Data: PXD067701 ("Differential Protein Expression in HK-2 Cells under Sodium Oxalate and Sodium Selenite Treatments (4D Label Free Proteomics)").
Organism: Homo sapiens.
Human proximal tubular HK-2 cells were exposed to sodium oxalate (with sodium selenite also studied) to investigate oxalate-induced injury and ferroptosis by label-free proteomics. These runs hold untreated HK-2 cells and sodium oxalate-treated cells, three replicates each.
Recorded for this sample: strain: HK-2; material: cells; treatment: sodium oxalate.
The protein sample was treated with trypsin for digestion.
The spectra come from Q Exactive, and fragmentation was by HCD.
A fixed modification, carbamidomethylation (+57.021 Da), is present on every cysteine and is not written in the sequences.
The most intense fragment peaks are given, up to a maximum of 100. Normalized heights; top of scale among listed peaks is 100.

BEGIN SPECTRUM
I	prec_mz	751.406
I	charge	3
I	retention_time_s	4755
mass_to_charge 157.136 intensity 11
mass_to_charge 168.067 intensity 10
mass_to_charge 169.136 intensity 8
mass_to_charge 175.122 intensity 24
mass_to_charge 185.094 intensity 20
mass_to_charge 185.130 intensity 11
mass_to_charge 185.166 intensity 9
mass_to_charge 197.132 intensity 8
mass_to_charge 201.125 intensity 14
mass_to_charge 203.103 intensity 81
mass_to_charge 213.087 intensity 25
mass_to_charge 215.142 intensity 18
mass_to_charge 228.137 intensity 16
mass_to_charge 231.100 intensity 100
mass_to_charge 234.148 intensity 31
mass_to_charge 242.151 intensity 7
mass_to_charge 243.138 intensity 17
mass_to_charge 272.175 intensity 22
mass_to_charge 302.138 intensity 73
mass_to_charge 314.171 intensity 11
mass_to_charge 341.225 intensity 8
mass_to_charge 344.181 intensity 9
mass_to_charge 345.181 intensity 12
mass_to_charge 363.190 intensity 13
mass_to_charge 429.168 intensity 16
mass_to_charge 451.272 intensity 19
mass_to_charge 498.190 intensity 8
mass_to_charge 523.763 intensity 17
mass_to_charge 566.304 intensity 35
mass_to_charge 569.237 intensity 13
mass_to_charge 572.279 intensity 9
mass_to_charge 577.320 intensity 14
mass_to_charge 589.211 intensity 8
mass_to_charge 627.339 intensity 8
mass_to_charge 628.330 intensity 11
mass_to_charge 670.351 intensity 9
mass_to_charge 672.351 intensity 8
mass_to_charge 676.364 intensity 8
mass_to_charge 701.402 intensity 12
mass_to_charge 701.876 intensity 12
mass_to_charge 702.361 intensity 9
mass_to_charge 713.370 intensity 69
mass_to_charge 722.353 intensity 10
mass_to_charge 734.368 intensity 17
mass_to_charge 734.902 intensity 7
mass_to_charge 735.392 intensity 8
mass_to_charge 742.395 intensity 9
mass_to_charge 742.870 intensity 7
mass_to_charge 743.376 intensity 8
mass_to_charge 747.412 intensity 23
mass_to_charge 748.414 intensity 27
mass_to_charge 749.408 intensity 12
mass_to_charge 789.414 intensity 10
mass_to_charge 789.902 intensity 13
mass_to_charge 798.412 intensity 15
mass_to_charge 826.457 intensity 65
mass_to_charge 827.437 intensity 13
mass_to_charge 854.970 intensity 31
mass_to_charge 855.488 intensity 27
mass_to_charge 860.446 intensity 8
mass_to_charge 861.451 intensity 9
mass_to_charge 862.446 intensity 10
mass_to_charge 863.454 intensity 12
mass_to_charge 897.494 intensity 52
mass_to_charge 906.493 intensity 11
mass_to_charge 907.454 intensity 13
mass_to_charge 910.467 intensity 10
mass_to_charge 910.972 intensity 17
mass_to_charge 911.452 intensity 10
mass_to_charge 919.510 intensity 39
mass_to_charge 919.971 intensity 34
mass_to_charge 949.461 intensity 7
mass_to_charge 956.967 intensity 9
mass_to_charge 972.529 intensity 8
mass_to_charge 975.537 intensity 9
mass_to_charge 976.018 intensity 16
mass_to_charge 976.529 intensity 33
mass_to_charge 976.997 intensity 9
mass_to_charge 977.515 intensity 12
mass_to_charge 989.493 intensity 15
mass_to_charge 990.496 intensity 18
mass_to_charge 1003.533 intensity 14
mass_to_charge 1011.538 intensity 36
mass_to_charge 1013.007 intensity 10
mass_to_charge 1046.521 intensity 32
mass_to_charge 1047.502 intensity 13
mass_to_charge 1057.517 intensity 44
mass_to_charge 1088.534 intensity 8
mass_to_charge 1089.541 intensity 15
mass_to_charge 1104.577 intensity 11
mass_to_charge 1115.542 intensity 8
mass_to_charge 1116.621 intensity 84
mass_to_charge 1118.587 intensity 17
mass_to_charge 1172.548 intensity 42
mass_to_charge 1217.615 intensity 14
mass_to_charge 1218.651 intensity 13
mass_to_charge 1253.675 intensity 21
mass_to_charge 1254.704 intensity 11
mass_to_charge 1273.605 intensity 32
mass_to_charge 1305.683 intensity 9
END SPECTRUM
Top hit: TEALELQDVHPELTVTIESK - 90%
Elemental formula: C98H162N24O36; Calculated mass: 2251.1584 Da; Intensity explained: 32%; Protein's organism: Homo sapiens; Stretches of unproven order: T1-E2, L4-E5, Q7-V9, P11-V15, T16-I17, S19-K20
Ions assigned: 203.103 [a2]; 213.087 [b2-H2O]; 231.100 [b2]; 234.148 [y2]; 302.138 [b3]; 314.171 [int. EAL]; 344.181 [int. ELT]; 345.181 [y3-H2O]; 363.190 [y3]; 577.320 [y5]; 627.339 [y11 2+]; 789.414 [y14-H2O 2+]; 789.902 [y14-NH3 2+]; 798.412 [y14 2+]; 854.970 [y15 2+]; 910.467 [y16-H2O 2+]; 910.972 [y16-NH3 2+]; 976.018 [y17 2+]; 1011.538 [y18 2+]; 1116.621 [y10]; 1253.675 [y11]